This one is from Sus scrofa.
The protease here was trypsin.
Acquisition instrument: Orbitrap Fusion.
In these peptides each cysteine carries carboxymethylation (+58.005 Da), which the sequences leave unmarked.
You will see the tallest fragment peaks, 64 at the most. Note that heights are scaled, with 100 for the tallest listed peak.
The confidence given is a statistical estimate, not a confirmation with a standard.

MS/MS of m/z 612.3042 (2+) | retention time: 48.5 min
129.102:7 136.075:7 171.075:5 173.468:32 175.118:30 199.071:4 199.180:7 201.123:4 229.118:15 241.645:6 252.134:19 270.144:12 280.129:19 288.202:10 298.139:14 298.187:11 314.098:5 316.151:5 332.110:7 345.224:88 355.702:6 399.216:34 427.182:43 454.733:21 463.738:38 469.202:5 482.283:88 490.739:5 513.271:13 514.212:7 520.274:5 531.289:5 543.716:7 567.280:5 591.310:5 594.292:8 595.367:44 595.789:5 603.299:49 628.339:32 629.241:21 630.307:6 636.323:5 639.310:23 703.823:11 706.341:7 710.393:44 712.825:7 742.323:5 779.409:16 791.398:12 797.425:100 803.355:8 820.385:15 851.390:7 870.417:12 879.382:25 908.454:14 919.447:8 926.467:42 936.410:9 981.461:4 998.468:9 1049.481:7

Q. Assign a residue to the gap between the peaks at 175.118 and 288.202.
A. They sit 113.084 apart, and that matches leucine or isoleucine (L/I) (residue mass 113.084).

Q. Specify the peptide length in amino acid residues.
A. It has 11 residues.

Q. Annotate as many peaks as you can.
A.
ion	m/z
a2	171.075
y1	175.118
b2	199.071
internal-VE-CO	201.123
internal-VE	229.118
a3	270.144
b3-H2O	280.129
y2	288.202
b3	298.139
y5++	298.187
internal-ESD-H2O	314.098
internal-SVE	316.151
internal-ESD	332.110
y3	345.224
y6++	355.702
y7++	399.216
b4	427.182
y8-H2O++	454.733
y8++	463.738
y4	482.283
y9++	513.271
b5	514.212
y5	595.367
precursor-H2O++	603.299
b6	629.241
y6	710.393
b7	742.323
y7-H2O	779.409
y7	797.425
a8	851.390
b8	879.382
y8-H2O	908.454
y8	926.467
b9	936.410
b10	1049.481

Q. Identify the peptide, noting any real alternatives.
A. (-17.03)-QSVESDIHGLR
P(correct): 0.99
Lower-ranked matches: none in contention